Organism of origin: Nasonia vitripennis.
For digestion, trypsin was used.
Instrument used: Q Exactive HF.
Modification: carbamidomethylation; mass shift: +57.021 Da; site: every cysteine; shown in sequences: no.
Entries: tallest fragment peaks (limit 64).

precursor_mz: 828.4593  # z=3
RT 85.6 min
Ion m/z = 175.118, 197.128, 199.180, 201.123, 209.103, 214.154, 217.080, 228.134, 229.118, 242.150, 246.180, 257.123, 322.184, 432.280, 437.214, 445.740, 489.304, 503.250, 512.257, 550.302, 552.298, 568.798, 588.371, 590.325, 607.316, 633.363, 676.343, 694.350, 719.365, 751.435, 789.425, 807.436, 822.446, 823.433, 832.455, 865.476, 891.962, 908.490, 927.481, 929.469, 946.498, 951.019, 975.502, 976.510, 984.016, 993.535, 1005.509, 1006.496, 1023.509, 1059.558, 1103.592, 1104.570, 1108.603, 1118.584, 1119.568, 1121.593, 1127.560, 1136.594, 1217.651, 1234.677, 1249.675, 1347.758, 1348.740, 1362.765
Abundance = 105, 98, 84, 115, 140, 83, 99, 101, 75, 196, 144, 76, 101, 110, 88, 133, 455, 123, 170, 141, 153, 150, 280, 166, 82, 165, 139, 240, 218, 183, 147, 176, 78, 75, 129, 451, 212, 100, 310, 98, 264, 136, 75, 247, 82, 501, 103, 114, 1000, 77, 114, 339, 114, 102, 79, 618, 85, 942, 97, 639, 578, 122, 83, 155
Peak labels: y2 +VK 246.180; y4 +SV 432.280; y5 +G 489.304; y6 +V 588.371; y7 +Y 751.435; y8 +N 865.476; y9 +Q 993.535; y10 +Q 1121.593; y11 +I 1234.677; y12 +I 1347.758; b2 +AH 209.103; b3 +I 322.184; b4 +D 437.214; b5 +L 550.302; b6 +G 607.316; b7 +S 694.350; b8 +L 807.436; b9 +T 908.490; b10 +D 1023.509; b10(2+) 512.257; b11 +L 1136.594; b11(2+) 568.798; b12 +I 1249.675; b13 +I 1362.765; y9-NH3 976.510; y10-H2O 1103.592; y10-NH3 1104.570; y10-H2O(2+) 552.298; y11-NH3 1217.651; b7-H2O 676.343; b8-H2O 789.425; b9-H2O(2+) 445.740; b10-H2O(2+) 503.250; b11-H2O 1118.584; a11 1108.603; precursor-H2O(3+) 822.446; internal SL 201.123; internal IQ-CO 214.154; internal TD 217.080; internal ID 229.118; internal IQ 242.150; internal QQ 257.123
Potential peptides:
- AHIDLGSLTDLIIQQNYVGSVVK - 99%
Modified residues: none; Monoisotopic mass: 2482.3431 Da; Cleavages seen: 19 of 22; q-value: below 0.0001; Source protein: Protein BCCIP homolog (116417824, A0A7M7G3T7); Protein positions: 74-96; Taxon: Nasonia vitripennis